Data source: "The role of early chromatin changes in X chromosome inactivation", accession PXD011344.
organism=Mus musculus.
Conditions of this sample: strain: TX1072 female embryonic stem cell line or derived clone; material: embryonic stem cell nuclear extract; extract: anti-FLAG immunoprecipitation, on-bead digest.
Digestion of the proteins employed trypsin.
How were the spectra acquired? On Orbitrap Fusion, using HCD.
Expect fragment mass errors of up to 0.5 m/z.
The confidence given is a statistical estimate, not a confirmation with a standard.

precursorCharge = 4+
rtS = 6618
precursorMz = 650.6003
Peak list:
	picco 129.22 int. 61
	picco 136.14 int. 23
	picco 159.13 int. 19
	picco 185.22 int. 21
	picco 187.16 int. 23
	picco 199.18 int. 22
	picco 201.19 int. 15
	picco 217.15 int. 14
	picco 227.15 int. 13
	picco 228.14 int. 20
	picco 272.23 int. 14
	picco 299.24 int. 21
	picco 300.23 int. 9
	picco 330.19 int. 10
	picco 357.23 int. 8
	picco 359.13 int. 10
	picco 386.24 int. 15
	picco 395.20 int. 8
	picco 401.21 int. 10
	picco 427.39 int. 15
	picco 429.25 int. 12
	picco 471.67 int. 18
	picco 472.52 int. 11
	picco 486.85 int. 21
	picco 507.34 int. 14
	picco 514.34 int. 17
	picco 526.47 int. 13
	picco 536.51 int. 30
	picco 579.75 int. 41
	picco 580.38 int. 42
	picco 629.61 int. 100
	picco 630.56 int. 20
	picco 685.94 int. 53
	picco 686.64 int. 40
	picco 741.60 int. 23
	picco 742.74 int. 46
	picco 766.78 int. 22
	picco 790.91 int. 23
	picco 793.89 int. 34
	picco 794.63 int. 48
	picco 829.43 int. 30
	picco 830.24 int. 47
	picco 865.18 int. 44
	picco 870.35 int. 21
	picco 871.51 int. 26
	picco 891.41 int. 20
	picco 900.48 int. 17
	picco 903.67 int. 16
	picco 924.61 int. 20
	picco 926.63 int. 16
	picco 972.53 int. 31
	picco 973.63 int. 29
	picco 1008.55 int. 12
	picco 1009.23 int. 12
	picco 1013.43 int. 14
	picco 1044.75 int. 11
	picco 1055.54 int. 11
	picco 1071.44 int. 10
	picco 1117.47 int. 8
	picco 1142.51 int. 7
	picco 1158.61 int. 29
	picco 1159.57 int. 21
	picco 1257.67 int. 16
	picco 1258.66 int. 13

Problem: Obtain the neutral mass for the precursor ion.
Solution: A neutral mass of 2598.372 Da follows from (m/z − 1.00728) × 4.

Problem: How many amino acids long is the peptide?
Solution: 25 residues.

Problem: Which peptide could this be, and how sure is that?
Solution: INALTAASEAACLIVSVDETIKNPR
How sure: 0.99

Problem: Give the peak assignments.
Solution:
ion	m/z
b2	228.14
y2	272.23
b3	299.24
y3	386.24
b4-NH3	395.20
y7++	429.25
y8++	486.85
y4	514.34
y9++	536.51
y11++	629.61
y12++	685.94
y13++	742.74
y14++	793.89
y15++	829.43
y16++	865.18
b9	871.51
b10-H2O	924.61
y8	972.53
y19++	1008.55
b11	1013.43
y10	1158.61
y10 iso1	1159.57
y11	1257.67
y11 iso1	1258.66

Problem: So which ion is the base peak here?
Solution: For m/z 629.61, the assignment is y11++: the last 11 residues (VSVDETIKNPR), charge 2+.

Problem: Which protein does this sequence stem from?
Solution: T-complex protein 1 subunit eta (Cct7, P80313), residues 500 to 524.

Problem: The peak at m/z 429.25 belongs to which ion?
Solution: The ion at m/z 429.25 is y7++, corresponding to the last 7 residues (ETIKNPR), charge 2+.

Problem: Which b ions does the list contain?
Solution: b2, b3, b9 and b11.